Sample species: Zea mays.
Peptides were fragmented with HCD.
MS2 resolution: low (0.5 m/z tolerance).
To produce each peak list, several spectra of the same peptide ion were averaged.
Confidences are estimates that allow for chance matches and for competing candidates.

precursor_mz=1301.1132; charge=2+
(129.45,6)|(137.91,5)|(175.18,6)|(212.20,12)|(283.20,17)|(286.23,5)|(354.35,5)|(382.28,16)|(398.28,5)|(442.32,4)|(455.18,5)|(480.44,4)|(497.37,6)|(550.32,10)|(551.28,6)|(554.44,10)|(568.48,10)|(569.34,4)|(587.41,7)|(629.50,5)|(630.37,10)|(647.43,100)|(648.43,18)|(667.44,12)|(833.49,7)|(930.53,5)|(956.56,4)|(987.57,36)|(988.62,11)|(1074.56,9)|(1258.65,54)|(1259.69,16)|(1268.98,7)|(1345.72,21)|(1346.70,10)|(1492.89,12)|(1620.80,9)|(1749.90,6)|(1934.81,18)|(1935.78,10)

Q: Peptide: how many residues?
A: Residue count: 24.

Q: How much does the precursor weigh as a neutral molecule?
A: 2600.212 Da, where the mass equals 2 times (m/z − 1.00728).

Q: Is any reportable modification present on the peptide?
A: Nope.

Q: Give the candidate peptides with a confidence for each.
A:
#1 IGDPNAVGQEQFSPSSPGWPPFMR | 99%

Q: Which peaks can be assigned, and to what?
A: 175.18 is y1 | 647.43 is y5 | 833.49 is y6 | 987.57 is y8 | 1074.56 is y9 | 1258.65 is y11 | 1345.72 is y12 | 1492.89 is y13 | 1620.80 is y14 | 1749.90 is y15 | 1934.81 is y17 | 286.23 is b3 | 497.37 is b5 | 568.48 is b6 | 667.44 is b7 | 629.50 is y5-H2O | 630.37 is y5-NH3 | 930.53 is y16-H2O^2 | 480.44 is b5-NH3 | 550.32 is y4 or b6-H2O | 569.34 is b6+i | 648.43 is y5+i | 988.62 is y8+i | 1259.69 is y11+i | 1346.70 is y12+i | 1935.78 is y17+i